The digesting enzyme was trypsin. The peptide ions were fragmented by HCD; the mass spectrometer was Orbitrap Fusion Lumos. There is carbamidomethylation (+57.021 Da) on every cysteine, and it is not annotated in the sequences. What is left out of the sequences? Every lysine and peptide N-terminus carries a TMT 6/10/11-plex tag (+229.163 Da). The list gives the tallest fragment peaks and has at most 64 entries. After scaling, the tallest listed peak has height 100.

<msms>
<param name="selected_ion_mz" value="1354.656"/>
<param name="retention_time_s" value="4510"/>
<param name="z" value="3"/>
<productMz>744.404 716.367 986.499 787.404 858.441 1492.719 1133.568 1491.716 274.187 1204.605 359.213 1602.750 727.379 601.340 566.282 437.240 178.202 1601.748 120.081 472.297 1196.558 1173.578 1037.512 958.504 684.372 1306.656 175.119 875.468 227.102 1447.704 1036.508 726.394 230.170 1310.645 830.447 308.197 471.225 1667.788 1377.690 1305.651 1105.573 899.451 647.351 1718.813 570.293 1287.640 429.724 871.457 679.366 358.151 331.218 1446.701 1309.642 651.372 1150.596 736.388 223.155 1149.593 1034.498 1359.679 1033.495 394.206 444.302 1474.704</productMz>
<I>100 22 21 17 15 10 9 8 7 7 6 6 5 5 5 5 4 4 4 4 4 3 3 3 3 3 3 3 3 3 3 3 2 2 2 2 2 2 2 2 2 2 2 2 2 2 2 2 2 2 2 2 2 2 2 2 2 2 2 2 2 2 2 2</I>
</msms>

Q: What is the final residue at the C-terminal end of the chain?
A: Arginine, symbol R.

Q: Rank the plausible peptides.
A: EIEDAAQFATADPEPPLEELGYHIYSSDPPFEVR
Confidence: confident, 99%

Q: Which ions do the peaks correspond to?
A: y1 (175.119), y2 (274.187), y5 (647.351), y6 (744.404), y9 (1033.495), y10 (1196.558), y11 (1309.642), y12 (1446.701), y28^2 (1602.750), b1 (359.213), b2 (472.297), b3 (601.340), b4 (716.367), b5 (787.404), b6 (858.441), b7 (986.499), b8 (1133.568), b9 (1204.605), b10 (1305.651), b12 (1491.716), y6-18 (726.394), y6-17 (727.379), b10-18 (1287.640), a1 (331.218), a2 (444.302), a6 (830.447), a7 (958.504), a8 (1105.573), internal-PE (227.102), internal-PPL (308.197), internal-GYH (358.151), internal-EPPL (437.240), internal-PPFE (471.225), internal-PPLEE (566.282), internal-PPFEV (570.293), internal-PPLEEL (679.366), immonium F (120.081), tag ion (230.170), y9 iso1 (1034.498), b10 iso1 (1306.656), y11 iso1 (1310.645), y12 iso1 (1447.704), b12 iso1 (1492.719)

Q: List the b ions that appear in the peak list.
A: b1, b2, b3, b4, b5, b6, b7, b8, b9, b10 and b12.

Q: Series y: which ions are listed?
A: y1, y2, y5, y6, y9, y10, y11, y12 and y28.

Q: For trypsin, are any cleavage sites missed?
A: Zero.

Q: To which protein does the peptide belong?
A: Pyruvate dehydrogenase E1 component subunit alpha, somatic form, mitochondrial (Pdha1, P35486), residues 345 to 378.